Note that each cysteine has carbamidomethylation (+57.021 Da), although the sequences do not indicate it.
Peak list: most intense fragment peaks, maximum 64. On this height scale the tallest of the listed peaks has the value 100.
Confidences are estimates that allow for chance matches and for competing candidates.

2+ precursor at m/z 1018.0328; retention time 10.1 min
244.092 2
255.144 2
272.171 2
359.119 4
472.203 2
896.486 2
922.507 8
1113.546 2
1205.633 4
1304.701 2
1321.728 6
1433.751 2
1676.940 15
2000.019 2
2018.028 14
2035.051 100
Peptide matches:
- NEDLLEVGSRPGPASQLPR (very likely)
PTMs: none | Precursor error: +0.8 ppm | Matched intensity: 90% | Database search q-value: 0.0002 | Precursor neutral mass: 2034.051 Da | Residues the ladder does not order: N1-E2, L5-E6, V7-R10, P11-L17, P18-R19
Ion assignments:
2035.05 → precursor
1676.94 → y_16
922.51 → y_9
1321.73 → y_13
359.12 → b_3
1205.63 → y_12-NH3
896.49 → y_17^2
1304.70 → y_13-NH3
1433.75 → y_14-NH3
255.14 → y_2-NH3
1113.55 → b_10
472.20 → b_4
244.09 → b_2
272.17 → y_2

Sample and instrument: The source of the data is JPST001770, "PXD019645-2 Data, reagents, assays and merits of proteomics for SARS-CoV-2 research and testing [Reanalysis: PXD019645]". Peptides were generated by digestion with trypsin. Spectrometer: Orbitrap Fusion Lumos.